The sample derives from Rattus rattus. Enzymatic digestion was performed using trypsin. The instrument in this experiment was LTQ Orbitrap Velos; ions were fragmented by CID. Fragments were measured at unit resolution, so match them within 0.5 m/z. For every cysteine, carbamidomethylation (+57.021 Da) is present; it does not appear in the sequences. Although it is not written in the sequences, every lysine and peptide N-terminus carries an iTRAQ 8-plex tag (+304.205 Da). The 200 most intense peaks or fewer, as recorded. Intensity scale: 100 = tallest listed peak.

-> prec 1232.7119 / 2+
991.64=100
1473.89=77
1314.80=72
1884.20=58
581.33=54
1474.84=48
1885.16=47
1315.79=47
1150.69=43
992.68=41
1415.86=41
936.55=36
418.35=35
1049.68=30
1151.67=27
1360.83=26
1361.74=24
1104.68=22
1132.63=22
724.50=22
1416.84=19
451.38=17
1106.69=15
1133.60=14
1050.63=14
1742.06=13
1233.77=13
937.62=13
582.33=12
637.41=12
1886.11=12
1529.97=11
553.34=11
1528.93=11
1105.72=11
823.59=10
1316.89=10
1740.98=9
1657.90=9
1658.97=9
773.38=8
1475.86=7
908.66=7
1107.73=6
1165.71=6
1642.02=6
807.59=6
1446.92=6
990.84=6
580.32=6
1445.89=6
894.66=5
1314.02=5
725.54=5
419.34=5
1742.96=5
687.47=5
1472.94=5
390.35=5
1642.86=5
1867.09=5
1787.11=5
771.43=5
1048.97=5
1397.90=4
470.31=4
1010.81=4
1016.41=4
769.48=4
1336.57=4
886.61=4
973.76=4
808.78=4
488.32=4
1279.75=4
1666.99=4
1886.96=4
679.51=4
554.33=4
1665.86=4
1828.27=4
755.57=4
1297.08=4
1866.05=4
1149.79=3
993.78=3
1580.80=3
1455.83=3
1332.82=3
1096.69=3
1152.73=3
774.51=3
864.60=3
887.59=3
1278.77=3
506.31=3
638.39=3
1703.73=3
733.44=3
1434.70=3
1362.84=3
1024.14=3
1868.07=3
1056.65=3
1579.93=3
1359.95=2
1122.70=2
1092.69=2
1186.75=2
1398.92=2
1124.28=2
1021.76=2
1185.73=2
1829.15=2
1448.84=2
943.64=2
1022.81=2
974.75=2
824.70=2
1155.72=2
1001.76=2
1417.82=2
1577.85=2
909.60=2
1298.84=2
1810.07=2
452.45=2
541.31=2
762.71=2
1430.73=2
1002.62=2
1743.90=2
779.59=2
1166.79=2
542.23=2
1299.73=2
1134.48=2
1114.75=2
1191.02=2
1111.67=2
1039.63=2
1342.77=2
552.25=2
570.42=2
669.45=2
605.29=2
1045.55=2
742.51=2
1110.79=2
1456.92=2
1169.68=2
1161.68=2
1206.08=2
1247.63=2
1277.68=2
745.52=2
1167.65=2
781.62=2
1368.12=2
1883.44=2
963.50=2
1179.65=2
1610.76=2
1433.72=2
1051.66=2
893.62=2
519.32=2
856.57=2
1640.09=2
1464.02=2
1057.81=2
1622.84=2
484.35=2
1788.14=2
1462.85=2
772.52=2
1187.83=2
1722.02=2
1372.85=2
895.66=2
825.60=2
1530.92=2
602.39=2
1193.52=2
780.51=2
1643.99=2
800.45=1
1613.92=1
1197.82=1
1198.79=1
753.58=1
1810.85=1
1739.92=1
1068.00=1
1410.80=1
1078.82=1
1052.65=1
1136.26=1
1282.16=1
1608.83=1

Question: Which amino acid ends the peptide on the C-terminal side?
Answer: K, that is, lysine.

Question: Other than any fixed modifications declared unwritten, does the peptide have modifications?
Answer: No modifications to list.

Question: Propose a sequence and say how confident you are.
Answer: IYPEEITPLLPAVSGEK
Posterior probability: 99%

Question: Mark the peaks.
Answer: 451.38 = y1 | 580.32 = y2 | 637.41 = y3 | 724.50 = y4 | 823.59 = y5 | 894.66 = y6 | 991.64 = y7 | 1104.68 = y8 | 1314.80 = y10 | 1415.86 = y11 | 1528.93 = y12 | 1657.90 = y13 | 1787.11 = y14 | 1884.20 = y15 | 1024.14 = y16²⁺ | 418.35 = b1 | 581.33 = b2 | 807.59 = b4 | 936.55 = b5 | 1049.68 = b6 | 1150.69 = b7 | 1360.83 = b9 | 1473.89 = b10 | 1642.02 = b12 | 1740.98 = b13 | 1397.90 = y11-H2O | 1866.05 = y15-H2O | 1132.63 = b7-H2O | 1455.83 = b10-H2O | 1810.07 = b14-H2O | 390.35 = a1 | 553.34 = a2 | 779.59 = a4 | 1122.70 = a7 | 1332.82 = a9 | 1445.89 = a10 | 419.34 = b1 isotope | 452.45 = y1 isotope | 582.33 = b2 isotope | 638.39 = y3 isotope | 725.54 = y4 isotope | 808.78 = b4 isotope | 824.70 = y5 isotope | 895.66 = y6 isotope | 937.62 = b5 isotope | 992.68 = y7 isotope | 1050.63 = b6 isotope | 1105.72 = y8 isotope | 1133.60 = b7-H2O isotope | 1151.67 = b7 isotope | 1315.79 = y10 isotope | 1361.74 = b9 isotope | 1416.84 = y11 isotope | 1456.92 = b10-H2O isotope | 1474.84 = b10 isotope | 1529.97 = y12 isotope | 1642.86 = b12 isotope | 1658.97 = y13 isotope | 1788.14 = y14 isotope